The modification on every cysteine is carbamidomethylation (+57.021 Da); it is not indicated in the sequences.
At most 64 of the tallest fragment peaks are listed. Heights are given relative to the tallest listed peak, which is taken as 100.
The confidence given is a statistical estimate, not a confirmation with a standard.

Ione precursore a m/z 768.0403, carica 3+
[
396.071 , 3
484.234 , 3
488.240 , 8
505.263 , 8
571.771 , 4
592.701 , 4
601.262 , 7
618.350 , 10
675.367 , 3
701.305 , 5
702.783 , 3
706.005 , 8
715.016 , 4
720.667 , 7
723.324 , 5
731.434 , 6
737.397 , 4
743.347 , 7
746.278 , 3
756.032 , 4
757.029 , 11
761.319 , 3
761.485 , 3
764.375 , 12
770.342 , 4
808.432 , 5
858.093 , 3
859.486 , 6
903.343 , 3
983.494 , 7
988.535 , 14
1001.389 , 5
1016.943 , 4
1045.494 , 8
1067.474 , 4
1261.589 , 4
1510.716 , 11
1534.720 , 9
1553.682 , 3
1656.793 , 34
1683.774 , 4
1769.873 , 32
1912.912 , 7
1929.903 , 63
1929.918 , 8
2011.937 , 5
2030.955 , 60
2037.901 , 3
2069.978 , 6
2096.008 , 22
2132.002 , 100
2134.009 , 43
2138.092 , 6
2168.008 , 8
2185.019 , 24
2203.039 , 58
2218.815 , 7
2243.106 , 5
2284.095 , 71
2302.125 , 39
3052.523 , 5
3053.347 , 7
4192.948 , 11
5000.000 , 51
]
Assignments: [(505.26, "y4"), (618.35, "y5"), (731.43, "y6"), (859.49, "y7"), (988.54, "y8"), (764.38, "y12(2+)"), (1656.79, "y13"), (1769.87, "y14"), (1929.90, "y15"), (2030.96, "y16"), (2132.00, "y17"), (2203.04, "y18"), (601.26, "b10(2+)"), (488.24, "y4-NH3"), (1510.72, "y12-NH3"), (2185.02, "y18-H2O"), (1553.68, "b13-H2O")]
Proposed sequence: VATTCIEECHLEQLLQETK
Assignment confidence: firm
Lower-ranked matches: nothing close
Precursor error: +0.4 ppm | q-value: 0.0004 | Measured neutral mass: 2301.099 Da | Stretches of unproven order: E8-H10, Q16-K19

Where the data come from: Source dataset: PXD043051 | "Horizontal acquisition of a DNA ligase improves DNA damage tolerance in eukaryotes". The sample under study is from Adineta vaga. Recorded for this sample: material: whole animal soluble protein extract. Protein cleavage by trypsin. The mass spectrometer was timsTOF Pro.